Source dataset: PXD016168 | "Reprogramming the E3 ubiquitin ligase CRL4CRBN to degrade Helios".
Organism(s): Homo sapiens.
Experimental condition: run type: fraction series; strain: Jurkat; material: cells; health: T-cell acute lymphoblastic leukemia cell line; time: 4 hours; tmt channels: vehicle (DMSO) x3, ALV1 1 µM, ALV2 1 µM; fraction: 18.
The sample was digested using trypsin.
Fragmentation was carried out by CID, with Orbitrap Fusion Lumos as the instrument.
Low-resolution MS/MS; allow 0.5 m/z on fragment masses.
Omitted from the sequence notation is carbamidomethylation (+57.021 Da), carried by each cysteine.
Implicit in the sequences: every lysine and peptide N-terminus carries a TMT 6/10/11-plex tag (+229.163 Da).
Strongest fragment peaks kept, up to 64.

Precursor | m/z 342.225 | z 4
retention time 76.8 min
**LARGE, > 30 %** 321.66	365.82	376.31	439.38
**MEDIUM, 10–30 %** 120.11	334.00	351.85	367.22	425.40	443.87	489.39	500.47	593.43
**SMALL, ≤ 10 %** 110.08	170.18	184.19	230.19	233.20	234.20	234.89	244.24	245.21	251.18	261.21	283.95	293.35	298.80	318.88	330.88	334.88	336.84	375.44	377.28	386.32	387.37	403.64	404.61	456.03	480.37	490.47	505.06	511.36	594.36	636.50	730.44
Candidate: HLIHFLK, high
PTMs: only the fixed ones
Calculated mass: 1364.8698 Da
Explained intensity: 72%
Bond coverage: 6 of 6
Source protein: Spermatogenesis-defective protein 39 homolog (VIPAS39, Q9H9C1)
Taxon: Homo sapiens
Precursor neutral mass: 1364.871 Da
Peak labels: 110.08: imm(H), 120.11: imm(F), 184.19: b1++, 318.88: y3++, 334.00: y6+++, 365.82: b4++, 367.22: b1, 376.31: y1, 377.28: y1 13C, 387.37: y4++, 439.38: b5++, 443.87: y5++, 480.37: b2, 489.39: y2, 490.47: y2 13C, 500.47: y6++, 593.43: b3, 594.36: b3 13C, 636.50: y3, 730.44: b4